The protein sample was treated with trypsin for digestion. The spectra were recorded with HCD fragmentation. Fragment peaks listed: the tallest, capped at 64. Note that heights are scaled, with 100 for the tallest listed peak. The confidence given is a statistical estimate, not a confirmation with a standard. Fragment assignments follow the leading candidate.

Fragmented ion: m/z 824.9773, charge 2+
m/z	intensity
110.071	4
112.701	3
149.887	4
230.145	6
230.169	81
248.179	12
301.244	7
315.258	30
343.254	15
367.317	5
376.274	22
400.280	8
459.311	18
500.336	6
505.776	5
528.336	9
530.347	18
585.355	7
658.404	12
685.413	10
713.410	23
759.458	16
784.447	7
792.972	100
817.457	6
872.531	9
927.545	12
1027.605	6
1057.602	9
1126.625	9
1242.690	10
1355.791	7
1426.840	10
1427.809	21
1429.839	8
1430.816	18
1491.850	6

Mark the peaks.
376.274 y1, 343.254 b1, 400.280 b2, 528.336 b3, 585.355 b4, 713.410 b5, 927.545 b7, 1126.625 b9, 459.311 y2-CH4SO, 530.347 y3-CH4SO, 658.404 y4-CH4SO, 759.458 y5-CH4SO, 315.258 a1, 500.336 a3, 792.972 precursor-CH4SO++, 230.169 cleaved tag

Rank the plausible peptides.
(+229.16)-IGQGQLTQAM(+15.99)K(+229.16)
Probability correct: 0.99

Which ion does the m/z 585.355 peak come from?
The ion at m/z 585.355 is b4, corresponding to the first 4 residues (IGQG), charge 1+.

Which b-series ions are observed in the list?
b1, b2, b3, b4, b5, b7 and b9.

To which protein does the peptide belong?
Signal recognition particle subunit SRP72 (Srp72, F8VQC1, Mus musculus), residues 187 to 197.

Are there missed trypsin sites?
The peptide contains none.